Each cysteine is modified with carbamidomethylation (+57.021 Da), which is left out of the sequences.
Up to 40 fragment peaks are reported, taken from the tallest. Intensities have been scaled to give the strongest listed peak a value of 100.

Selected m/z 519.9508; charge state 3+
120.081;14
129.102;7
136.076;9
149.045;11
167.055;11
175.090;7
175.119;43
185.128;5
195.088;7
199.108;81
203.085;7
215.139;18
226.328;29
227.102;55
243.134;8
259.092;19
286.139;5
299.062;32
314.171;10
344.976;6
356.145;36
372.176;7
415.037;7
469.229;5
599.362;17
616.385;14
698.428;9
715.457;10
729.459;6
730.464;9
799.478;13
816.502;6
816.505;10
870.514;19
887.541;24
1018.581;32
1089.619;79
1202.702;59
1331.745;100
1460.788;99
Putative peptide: PEEIAMATVTALRR
Conf.: 99%
Not ruled out: n/a
Modified residues: none | Calculated monoisotopic mass: 1556.8345 Da | Precursor error: -2.5 ppm | Share of listed intensity explained: 83% | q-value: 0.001 | Source protein: Fructose-bisphosphate aldolase C (Aldoc, P09117) | Residues: 246-259 | Termini: one end was not made by the enzyme | Stretches of unproven order: T10-R13
Fragment ions: 1331.745 [y12]; 1460.788 [y13]; 199.108 [a2]; 1089.619 [y10]; 1202.702 [y11]; 227.102 [b2]; 175.119 [y1]; 356.145 [b3]; 1018.581 [y9]; 887.541 [y8]; 870.514 [y8-17]; 259.092 [EE internal]; 215.139 [EI-28 internal]; 599.362 [y5-17]; 616.385 [y5]; 799.478 [y7-17]; 314.171 [EIA internal]; 715.457 [y6]; 816.505 [y7]; 698.428 [y6-17]; 243.134 [EI internal]; 203.085 [AM internal]; 372.176 [EEI internal]; 175.090 [AM-28 internal]; 185.128 [IA internal]; 469.229 [b4]

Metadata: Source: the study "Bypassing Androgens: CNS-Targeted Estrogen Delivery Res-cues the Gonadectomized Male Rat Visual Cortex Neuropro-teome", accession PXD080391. The sample was prepared from Rattus norvegicus. Sample conditions: strain: Brown Norway; material: visual cortex; treatment: orchiectomy. Enzymatic digestion was performed using trypsin. Instrument of acquisition: Orbitrap Exploris 480.